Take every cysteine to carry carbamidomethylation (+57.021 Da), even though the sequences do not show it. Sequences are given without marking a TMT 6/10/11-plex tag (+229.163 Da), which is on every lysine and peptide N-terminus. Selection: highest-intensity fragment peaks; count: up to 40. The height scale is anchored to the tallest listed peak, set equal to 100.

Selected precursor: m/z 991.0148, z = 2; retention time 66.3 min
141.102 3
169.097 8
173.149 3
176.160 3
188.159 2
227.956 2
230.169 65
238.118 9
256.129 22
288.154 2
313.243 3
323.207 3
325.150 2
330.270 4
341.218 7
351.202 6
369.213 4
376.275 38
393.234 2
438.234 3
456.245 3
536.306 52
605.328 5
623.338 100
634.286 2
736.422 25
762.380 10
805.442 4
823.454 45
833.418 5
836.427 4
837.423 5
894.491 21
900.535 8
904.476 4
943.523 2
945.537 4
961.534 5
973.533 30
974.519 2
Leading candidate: YLSGCTQYFANAK
Conf.: 60%
Neutral mass: 1980.015 Da
Fragment matches: 230.169 is cleaved tag | 376.275 is y1 | 393.234 is b1

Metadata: Sample source (organism): Drosophila melanogaster. Sample details: material: embryos; time: 18-24 h after egg laying; extract: anti-HA immunoprecipitation; mixed conditions: BRWD3-HA IP and Oregon-R control IP, 3 replicates each. The proteins had been digested by trypsin. The spectra come from Orbitrap Fusion, and fragmentation was by HCD.